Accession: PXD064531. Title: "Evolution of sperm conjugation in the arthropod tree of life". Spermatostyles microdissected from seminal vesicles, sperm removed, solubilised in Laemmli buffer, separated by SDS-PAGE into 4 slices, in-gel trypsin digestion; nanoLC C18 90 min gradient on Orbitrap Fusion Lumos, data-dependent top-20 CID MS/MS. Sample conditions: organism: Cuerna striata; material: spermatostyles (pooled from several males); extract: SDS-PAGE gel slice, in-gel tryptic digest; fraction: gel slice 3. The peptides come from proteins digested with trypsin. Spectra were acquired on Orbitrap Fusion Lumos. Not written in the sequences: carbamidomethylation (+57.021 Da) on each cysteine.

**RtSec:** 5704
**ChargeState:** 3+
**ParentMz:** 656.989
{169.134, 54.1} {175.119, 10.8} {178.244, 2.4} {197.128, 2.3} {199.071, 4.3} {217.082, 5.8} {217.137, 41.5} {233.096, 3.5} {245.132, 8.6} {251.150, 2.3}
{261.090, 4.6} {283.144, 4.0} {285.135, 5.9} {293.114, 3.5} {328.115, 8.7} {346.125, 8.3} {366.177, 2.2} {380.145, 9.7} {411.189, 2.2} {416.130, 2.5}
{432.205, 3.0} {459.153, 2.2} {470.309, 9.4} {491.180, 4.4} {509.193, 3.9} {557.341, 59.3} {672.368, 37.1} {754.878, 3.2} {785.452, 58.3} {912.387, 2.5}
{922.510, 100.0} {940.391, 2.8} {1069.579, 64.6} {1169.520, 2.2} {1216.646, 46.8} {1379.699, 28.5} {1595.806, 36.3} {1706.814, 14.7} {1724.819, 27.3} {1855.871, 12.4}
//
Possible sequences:
1) LMESEYFFHLDSPVVR, confident, 99%
Cleavages seen: 12 of 15
Precursor neutral mass: 1967.945 Da
Order not shown by the fragments: E3-S4, P13-V15
Annotation:
175.119,y1
470.309,y4
557.341,y5
672.368,y6
785.452,y7
922.510,y8
1069.579,y9
1216.646,y10
1379.699,y11
754.878,y12(2+)
1724.819,y14
1855.871,y15
245.132,b2
1706.814,y14-H2O
217.137,a2
169.134,internal-PV-CO
197.128,internal-PV
199.071,internal-ES-H2O
217.082,internal-ES
233.096,internal-ME-CO
251.150,internal-HL
261.090,internal-ME
285.135,internal-FH
293.114,internal-EY
328.115,internal-ESE-H2O
346.125,internal-ESE
366.177,internal-HLD
380.145,internal-SEY
432.205,internal-FFH